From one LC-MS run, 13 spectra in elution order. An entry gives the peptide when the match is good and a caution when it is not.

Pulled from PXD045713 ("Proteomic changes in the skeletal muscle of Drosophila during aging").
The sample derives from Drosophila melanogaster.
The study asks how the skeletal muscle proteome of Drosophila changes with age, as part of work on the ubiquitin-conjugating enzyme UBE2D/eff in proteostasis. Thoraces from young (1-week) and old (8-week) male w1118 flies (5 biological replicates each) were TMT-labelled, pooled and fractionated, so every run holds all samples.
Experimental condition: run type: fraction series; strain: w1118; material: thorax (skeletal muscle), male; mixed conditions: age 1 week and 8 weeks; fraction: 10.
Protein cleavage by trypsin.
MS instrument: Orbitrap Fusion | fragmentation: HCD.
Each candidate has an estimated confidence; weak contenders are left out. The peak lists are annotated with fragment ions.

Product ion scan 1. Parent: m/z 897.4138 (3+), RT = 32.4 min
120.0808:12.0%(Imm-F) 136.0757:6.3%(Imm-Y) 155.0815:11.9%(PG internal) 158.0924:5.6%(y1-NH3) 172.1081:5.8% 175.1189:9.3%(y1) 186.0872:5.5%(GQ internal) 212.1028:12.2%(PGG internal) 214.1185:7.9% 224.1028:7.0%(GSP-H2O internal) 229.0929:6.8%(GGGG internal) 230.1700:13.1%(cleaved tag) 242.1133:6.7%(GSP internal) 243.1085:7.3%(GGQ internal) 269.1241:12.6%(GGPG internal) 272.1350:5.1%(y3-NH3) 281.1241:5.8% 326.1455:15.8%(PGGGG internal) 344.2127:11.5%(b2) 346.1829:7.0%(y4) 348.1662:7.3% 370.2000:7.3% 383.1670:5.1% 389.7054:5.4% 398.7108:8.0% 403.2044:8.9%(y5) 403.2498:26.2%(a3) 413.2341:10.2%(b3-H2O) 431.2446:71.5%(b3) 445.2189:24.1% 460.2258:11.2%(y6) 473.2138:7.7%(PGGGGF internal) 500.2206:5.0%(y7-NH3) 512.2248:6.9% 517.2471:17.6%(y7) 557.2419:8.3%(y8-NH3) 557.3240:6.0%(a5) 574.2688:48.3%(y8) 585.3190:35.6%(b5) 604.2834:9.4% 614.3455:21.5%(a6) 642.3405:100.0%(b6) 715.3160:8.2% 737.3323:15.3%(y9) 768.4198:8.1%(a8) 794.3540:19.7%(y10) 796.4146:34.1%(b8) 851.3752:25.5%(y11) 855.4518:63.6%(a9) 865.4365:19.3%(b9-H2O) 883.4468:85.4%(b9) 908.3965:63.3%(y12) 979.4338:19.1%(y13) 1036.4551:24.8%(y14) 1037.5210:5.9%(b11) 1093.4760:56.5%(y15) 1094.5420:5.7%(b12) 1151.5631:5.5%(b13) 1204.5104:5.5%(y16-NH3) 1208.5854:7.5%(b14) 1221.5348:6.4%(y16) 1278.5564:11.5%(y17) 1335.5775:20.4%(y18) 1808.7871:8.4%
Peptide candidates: {"[TMT6plex]-GGSPGGPGSPGGGGFGGQGGAGGGYGGGGGGGR": 0.99}
Mods: a TMT 6/10/11-plex tag on the N-terminus
Mass error: +0.6 ppm
Cleavages seen: 26 of 32
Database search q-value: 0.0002
Observed mass: 2689.220 Da

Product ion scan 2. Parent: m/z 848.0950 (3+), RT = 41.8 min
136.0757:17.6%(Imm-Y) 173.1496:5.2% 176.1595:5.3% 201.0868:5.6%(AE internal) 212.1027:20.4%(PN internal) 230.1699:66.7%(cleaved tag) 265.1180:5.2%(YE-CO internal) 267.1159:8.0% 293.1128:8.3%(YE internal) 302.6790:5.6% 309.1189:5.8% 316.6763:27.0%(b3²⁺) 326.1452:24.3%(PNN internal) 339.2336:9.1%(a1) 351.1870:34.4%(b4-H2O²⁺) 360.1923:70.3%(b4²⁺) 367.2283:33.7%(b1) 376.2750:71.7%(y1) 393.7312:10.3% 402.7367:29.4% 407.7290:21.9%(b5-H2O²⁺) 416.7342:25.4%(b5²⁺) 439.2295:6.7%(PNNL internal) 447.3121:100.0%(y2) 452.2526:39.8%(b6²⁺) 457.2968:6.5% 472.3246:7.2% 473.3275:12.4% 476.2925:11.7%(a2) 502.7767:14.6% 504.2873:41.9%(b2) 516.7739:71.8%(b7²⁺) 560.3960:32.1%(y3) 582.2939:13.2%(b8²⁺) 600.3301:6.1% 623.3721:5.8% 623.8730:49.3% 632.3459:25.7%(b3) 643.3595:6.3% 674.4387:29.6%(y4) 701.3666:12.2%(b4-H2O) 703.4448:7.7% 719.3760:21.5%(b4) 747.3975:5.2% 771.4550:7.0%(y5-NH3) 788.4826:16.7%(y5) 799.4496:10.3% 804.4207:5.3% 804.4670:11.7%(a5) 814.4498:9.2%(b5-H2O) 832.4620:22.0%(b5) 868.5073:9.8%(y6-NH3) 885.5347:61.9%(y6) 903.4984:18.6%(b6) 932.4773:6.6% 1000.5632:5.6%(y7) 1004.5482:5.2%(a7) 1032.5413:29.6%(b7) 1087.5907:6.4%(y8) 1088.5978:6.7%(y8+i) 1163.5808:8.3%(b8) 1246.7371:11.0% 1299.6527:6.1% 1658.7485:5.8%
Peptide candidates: {"[TMT6plex]-HHQSIAEMYESDPNNLAK[TMT6plex]": 0.99}
Mods: a TMT 6/10/11-plex tag on the N-terminus and a TMT 6/10/11-plex tag on K18
Mass error: -2.2 ppm
Cleavages seen: 16 of 17
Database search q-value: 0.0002
Protein match: Alpha-soluble NSF attachment protein (alphaSnap, Q23983)
Taxon: Drosophila melanogaster
Observed mass: 2541.263 Da

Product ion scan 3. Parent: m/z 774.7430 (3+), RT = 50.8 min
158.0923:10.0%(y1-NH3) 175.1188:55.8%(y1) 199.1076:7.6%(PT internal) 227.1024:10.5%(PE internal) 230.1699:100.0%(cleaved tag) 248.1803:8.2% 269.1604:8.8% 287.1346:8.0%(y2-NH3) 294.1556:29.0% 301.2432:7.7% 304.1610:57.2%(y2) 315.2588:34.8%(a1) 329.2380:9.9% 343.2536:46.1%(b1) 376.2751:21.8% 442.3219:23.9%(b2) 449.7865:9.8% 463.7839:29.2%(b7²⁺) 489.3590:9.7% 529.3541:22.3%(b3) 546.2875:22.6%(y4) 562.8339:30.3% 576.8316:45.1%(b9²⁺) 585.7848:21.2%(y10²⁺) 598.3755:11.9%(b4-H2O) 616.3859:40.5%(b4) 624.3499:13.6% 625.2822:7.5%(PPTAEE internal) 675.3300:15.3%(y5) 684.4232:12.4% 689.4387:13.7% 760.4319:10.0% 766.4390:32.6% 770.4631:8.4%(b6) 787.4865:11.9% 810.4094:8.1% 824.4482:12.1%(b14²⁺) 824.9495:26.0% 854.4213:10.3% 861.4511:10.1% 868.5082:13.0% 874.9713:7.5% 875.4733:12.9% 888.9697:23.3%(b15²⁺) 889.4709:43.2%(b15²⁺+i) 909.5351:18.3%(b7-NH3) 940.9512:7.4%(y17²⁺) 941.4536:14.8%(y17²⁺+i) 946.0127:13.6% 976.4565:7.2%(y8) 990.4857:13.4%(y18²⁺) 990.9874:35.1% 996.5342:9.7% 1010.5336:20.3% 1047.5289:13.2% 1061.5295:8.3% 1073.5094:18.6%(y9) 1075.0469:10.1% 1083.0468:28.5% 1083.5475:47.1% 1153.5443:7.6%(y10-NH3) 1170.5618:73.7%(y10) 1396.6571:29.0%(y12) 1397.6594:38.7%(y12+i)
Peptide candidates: {"[TMT6plex]-IVSSPGRPEPPTAEELEER": 0.99}
Mods: a TMT 6/10/11-plex tag on the N-terminus
Mass error: +0.2 ppm
Cleavages seen: 13 of 18
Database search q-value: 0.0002
Protein match: TBC1 domain family member 30 (blobby, A0A0B4LH08)
Taxon: Drosophila melanogaster
Observed mass: 2321.207 Da

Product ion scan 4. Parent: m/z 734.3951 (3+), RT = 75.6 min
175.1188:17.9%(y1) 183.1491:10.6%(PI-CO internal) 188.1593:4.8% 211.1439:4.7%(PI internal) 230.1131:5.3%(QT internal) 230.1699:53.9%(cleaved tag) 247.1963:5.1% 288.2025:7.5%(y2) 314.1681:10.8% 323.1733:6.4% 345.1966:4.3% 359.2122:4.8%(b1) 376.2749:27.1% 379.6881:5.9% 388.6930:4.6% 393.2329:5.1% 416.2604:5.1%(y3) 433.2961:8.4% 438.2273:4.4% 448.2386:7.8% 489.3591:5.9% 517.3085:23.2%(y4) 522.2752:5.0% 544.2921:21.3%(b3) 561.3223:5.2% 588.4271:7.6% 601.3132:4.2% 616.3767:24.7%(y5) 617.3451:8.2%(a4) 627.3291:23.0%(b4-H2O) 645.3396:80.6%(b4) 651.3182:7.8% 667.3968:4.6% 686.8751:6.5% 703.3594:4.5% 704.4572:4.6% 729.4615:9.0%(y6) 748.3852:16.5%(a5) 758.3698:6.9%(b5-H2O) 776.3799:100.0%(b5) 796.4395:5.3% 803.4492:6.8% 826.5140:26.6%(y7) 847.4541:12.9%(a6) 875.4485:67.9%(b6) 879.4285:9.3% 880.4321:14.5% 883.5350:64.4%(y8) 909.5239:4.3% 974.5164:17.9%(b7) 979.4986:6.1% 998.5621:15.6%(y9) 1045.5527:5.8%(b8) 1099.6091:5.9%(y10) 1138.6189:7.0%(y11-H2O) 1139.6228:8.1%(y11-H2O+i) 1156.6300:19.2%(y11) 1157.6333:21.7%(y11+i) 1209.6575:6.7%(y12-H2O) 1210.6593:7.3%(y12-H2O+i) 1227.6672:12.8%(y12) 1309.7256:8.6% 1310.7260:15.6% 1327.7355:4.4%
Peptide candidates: {"[TMT6plex]-EGQTMVVAGTDGPIVTQIR": 0.99}
Mods: a TMT 6/10/11-plex tag on the N-terminus
Mass error: -4.1 ppm
Cleavages seen: 17 of 18
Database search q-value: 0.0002
Observed mass: 2200.163 Da

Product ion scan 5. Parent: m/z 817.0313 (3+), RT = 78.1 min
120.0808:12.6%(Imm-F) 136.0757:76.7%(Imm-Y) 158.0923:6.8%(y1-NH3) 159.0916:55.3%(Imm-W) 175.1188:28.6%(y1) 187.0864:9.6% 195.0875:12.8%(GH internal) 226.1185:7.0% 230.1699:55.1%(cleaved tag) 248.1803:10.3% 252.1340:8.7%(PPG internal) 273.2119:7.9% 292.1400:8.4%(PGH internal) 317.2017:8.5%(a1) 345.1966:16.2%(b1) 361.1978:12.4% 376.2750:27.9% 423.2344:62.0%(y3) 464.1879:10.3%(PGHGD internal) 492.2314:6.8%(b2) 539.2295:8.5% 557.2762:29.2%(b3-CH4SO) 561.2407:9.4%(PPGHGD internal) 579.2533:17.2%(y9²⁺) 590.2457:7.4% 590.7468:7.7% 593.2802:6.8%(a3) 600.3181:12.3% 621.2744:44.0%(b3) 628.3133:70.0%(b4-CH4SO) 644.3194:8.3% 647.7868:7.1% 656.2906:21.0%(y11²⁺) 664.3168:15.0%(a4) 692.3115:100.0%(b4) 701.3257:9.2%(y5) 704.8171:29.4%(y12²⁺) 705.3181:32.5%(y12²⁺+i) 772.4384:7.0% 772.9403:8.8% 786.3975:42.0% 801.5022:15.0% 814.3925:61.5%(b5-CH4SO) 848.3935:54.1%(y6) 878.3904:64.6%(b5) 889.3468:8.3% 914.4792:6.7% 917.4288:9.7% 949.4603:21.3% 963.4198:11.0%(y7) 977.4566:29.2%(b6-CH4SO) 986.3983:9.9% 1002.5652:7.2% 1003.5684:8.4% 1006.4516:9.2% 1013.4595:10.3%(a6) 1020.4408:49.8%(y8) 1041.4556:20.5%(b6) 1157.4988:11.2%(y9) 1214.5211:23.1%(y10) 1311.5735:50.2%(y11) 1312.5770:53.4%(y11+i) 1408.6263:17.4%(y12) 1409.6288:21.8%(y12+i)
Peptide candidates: {"[TMT6plex]-DM[Oxidation]EAWYPPGHGDFYDTFR": 0.99}
Mods: a TMT 6/10/11-plex tag on the N-terminus and oxidation on M2
Mass error: +1.5 ppm
Cleavages seen: 15 of 17
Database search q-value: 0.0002
Observed mass: 2448.072 Da

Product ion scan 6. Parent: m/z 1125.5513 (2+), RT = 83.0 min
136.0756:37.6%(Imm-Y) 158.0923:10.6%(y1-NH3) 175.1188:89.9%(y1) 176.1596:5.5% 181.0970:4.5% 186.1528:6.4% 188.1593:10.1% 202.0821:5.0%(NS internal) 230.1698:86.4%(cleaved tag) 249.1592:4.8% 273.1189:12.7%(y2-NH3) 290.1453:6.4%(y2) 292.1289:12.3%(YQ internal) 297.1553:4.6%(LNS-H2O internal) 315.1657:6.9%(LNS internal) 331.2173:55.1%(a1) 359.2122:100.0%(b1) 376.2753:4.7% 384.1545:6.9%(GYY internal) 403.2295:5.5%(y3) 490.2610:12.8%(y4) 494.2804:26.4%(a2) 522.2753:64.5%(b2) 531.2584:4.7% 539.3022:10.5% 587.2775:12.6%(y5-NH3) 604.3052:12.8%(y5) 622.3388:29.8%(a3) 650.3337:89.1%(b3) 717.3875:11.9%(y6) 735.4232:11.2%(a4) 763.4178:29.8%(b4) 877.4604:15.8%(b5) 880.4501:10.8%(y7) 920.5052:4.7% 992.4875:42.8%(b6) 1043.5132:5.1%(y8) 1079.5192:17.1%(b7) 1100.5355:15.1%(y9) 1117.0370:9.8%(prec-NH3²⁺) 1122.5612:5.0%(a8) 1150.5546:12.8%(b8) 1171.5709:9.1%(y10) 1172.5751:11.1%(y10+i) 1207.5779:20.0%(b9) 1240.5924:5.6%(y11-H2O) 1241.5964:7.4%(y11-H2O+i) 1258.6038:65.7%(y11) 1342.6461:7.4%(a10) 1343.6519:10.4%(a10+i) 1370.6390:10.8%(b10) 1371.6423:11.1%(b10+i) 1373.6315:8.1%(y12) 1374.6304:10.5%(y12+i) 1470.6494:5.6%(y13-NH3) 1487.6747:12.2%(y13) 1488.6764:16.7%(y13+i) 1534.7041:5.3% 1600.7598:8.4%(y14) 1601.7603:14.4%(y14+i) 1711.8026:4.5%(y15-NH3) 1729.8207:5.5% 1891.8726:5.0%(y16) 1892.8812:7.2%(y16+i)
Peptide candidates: {"[TMT6plex]-EYQLNDSAGYYLNSLDR": 0.99}
Mods: a TMT 6/10/11-plex tag on the N-terminus
Mass error: +3.4 ppm
Cleavages seen: 16 of 16
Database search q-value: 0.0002
Protein match: G protein alpha i subunit (Galphai, P20353)
Taxon: Drosophila melanogaster
Observed mass: 2249.088 Da

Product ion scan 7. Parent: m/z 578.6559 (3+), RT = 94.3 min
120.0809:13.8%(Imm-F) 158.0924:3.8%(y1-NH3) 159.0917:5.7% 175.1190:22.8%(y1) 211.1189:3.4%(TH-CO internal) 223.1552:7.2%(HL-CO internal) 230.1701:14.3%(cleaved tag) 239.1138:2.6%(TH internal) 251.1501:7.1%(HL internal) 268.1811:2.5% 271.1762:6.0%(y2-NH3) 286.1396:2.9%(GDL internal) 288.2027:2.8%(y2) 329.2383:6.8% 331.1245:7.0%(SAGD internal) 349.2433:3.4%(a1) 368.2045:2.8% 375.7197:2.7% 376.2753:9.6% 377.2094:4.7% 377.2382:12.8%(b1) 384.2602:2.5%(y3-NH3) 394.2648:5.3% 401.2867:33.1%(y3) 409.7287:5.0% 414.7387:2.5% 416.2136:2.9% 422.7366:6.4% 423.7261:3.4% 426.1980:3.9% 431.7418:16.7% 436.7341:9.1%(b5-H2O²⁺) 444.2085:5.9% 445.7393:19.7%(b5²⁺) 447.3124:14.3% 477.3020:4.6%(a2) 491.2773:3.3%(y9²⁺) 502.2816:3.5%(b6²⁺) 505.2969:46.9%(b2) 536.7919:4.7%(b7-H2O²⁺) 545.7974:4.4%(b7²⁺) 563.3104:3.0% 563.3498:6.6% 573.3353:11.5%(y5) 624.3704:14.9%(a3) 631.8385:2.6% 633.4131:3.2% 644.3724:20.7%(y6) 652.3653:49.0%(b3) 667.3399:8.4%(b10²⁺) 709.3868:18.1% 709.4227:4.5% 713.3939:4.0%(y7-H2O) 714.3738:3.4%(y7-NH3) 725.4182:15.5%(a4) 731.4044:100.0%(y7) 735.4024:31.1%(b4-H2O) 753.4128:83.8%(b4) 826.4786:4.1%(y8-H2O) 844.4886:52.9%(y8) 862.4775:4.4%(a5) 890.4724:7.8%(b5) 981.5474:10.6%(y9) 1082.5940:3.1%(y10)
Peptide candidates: {"[TMT6plex]-FQFTHLSAGDLLR": 0.99}
Mods: a TMT 6/10/11-plex tag on the N-terminus
Mass error: -0.3 ppm
Cleavages seen: 11 of 12
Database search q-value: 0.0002
Protein match: adenylate kinase (Cmpk, Q8IGD0)
Taxon: Drosophila melanogaster
Observed mass: 1732.946 Da

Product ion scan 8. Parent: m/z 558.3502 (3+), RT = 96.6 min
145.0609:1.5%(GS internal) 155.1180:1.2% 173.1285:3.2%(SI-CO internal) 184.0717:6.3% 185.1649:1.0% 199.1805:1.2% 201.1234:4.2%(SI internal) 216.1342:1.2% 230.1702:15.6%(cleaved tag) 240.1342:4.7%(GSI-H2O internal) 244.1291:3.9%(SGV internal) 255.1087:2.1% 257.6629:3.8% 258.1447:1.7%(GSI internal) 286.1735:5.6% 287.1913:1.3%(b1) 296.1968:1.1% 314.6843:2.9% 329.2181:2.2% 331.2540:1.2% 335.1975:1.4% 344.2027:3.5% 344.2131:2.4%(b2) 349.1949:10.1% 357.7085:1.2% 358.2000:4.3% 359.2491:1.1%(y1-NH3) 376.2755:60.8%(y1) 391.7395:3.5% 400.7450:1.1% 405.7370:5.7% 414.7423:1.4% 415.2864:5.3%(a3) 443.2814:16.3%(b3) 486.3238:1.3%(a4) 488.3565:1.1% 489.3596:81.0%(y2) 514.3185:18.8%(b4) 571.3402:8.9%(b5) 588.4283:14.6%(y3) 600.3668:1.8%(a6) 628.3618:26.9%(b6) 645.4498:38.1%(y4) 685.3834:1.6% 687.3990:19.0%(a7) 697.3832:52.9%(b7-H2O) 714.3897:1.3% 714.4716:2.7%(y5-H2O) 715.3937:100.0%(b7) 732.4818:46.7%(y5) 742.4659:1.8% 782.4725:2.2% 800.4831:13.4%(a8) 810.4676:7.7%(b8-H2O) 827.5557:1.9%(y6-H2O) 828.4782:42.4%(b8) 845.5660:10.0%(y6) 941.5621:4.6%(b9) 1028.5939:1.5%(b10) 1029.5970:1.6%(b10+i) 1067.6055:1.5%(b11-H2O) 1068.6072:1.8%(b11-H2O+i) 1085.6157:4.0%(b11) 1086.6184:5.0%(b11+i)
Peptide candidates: {"[TMT6plex]-GGVAGGSILSGVLK[TMT6plex]": 0.99}
Mods: a TMT 6/10/11-plex tag on the N-terminus and a TMT 6/10/11-plex tag on K14
Mass error: -0.1 ppm
Cleavages seen: 13 of 13
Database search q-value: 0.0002
Protein match: Eukaryotic translation initiation factor 2 subunit 3 (eIF2gamma, Q24208)
Taxon: Drosophila melanogaster
Observed mass: 1672.029 Da

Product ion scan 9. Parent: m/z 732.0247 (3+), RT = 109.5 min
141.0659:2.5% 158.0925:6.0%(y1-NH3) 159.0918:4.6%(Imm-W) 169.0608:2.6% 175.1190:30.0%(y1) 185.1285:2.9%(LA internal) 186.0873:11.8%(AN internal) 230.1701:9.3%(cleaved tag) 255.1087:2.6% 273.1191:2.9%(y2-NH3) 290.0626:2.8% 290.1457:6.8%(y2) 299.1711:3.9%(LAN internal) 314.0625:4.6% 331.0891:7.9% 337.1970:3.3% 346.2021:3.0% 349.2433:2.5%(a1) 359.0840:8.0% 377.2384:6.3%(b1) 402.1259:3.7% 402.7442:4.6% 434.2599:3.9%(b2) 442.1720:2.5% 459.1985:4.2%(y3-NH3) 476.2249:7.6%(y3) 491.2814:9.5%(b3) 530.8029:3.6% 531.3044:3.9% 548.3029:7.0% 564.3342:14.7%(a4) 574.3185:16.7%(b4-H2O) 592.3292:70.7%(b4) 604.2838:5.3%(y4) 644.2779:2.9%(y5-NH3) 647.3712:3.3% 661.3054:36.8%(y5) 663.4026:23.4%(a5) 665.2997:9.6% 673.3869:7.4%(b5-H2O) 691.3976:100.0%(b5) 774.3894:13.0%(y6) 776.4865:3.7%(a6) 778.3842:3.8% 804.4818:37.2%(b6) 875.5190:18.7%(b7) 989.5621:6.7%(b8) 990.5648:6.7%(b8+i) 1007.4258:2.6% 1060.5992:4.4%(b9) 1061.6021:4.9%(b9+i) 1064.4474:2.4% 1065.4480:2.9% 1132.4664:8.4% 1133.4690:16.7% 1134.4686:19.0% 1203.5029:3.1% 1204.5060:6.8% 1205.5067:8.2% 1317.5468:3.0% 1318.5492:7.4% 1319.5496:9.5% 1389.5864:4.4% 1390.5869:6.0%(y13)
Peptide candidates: {"[+229.1629]-FGGTVLANACGPCIGQWDR": 0.90}
Observed mass: 2193.052 Da

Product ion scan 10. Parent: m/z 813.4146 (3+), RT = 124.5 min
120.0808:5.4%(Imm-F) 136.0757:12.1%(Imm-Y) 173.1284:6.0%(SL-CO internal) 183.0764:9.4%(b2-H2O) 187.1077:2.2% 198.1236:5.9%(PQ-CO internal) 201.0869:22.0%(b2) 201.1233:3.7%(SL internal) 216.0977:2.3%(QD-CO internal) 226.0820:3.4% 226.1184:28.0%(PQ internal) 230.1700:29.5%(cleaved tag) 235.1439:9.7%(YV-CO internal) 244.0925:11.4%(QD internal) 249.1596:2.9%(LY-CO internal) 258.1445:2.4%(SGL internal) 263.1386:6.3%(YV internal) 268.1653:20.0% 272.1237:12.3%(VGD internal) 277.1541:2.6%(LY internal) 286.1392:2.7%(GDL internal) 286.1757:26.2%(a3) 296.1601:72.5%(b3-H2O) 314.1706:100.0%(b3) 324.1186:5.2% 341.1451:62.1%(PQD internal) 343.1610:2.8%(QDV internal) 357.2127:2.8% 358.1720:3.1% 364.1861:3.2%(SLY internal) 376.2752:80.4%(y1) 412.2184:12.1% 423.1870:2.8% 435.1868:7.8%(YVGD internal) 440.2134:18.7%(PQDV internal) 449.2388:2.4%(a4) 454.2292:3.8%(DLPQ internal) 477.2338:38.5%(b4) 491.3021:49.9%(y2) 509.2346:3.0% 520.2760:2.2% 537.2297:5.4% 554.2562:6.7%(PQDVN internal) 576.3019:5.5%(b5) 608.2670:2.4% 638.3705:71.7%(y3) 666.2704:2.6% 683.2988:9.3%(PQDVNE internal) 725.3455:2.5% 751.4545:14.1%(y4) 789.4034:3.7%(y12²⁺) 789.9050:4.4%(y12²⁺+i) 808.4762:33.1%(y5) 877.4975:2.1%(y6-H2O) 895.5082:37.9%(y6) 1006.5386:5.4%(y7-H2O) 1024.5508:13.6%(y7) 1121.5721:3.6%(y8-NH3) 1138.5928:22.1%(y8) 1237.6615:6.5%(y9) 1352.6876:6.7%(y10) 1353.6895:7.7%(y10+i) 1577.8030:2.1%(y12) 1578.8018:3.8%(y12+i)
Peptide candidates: {"[Acetyl]-ASLYVGDLPQDVNESGLFDK[TMT6plex]": 0.99}
Mods: acetylation on the N-terminus and a TMT 6/10/11-plex tag on K20
Mass error: +0.2 ppm
Cleavages seen: 15 of 19
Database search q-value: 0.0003
Protein match: Polyadenylate-binding protein (pAbp, P21187)
Taxon: Drosophila melanogaster
Observed mass: 2437.222 Da

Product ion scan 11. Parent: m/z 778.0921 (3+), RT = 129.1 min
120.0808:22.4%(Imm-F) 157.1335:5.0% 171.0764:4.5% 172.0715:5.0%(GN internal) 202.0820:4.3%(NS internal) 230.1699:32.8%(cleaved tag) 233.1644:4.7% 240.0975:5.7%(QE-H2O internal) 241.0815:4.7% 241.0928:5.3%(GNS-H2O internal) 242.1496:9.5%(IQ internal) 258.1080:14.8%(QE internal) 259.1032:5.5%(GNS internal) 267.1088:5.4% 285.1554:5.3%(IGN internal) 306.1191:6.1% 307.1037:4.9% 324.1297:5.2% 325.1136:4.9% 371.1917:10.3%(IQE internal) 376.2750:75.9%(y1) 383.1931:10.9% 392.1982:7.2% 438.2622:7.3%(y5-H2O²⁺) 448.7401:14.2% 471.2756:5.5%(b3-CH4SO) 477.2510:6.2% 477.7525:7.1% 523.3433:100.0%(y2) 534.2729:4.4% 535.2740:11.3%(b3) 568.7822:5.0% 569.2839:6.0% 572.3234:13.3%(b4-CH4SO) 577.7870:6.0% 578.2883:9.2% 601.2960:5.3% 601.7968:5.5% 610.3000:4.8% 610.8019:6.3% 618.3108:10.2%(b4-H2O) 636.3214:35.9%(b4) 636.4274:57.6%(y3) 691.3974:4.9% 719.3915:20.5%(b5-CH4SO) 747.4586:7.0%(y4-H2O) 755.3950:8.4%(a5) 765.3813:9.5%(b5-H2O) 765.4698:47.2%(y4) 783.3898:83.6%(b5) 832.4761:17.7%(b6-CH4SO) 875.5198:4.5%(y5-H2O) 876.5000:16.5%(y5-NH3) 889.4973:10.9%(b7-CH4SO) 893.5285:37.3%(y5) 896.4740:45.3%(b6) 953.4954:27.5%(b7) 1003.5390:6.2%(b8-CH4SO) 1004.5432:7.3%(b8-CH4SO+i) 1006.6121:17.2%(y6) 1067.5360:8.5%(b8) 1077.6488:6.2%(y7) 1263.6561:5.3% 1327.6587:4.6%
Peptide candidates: {"[TMT6plex]-M[Oxidation]SATFIGNSTAIQELFK[TMT6plex]": 0.60, "[TMT6plex]-M[Oxidation]SATFIGNSTAIQEIFK[TMT6plex]": 0.35}
Observed mass: 2331.254 Da

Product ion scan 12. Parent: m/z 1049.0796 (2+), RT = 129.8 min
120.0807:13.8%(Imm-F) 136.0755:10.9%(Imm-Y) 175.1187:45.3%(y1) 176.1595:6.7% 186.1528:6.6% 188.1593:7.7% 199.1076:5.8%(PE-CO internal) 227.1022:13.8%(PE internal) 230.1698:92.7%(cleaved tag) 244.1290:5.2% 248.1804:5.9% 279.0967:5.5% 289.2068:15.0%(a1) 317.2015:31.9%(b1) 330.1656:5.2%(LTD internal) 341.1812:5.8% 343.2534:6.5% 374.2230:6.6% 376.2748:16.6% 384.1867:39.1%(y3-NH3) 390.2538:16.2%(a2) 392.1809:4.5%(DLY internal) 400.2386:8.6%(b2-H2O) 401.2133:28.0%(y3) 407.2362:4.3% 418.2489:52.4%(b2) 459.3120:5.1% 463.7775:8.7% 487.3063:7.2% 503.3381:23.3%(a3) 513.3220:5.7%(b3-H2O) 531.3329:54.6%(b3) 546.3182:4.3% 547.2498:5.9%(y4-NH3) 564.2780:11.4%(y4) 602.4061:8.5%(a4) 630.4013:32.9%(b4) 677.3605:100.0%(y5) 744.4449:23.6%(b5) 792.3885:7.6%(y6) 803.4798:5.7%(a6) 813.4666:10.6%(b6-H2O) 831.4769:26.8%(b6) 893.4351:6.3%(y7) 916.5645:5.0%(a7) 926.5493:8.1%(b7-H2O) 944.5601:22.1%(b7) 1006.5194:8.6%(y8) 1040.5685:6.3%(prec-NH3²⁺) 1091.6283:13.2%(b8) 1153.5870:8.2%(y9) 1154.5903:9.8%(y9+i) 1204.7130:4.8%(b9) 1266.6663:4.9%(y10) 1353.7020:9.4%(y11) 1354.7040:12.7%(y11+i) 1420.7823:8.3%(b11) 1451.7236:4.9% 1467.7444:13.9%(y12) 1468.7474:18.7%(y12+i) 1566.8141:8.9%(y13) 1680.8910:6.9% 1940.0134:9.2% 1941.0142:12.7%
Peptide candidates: {"[TMT6plex]-STLVNSLFLTDLYPER": 0.99}
Mods: a TMT 6/10/11-plex tag on the N-terminus
Mass error: +4.3 ppm
Cleavages seen: 14 of 15
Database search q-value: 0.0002
Protein match: Septin-1 (Septin1, P42207)
Taxon: Drosophila melanogaster
Observed mass: 2096.145 Da

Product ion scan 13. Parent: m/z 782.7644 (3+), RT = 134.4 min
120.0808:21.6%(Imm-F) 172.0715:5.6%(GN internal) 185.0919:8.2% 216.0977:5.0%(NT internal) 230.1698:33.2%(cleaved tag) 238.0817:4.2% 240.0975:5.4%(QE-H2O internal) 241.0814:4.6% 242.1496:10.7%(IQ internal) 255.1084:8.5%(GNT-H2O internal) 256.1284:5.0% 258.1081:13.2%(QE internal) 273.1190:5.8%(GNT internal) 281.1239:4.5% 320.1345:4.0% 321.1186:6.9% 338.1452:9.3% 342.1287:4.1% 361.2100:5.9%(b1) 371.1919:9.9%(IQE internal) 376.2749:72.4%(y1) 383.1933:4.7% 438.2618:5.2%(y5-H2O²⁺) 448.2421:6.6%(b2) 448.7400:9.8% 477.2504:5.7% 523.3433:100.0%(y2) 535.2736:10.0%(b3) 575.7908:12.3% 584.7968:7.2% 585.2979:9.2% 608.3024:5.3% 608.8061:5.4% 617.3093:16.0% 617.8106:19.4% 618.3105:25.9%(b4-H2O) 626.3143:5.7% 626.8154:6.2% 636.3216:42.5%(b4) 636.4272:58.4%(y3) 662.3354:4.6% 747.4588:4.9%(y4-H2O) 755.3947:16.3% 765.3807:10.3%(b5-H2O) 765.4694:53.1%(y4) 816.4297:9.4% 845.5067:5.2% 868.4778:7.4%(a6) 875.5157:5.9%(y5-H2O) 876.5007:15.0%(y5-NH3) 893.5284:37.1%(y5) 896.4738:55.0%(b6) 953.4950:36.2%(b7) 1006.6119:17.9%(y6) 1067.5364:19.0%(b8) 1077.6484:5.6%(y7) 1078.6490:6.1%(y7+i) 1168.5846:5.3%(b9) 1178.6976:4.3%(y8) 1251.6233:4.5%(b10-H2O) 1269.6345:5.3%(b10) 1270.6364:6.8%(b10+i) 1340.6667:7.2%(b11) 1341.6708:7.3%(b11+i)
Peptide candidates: {"[TMT6plex]-MSSTFIGNTTAIQELFK[TMT6plex]": 0.99}
Mods: a TMT 6/10/11-plex tag on the N-terminus and a TMT 6/10/11-plex tag on K17
Mass error: +0.3 ppm
Cleavages seen: 15 of 16
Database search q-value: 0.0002
Protein match: Tubulin beta-3 chain (betaTub60D, P08841)
Taxon: Drosophila melanogaster
Observed mass: 2345.271 Da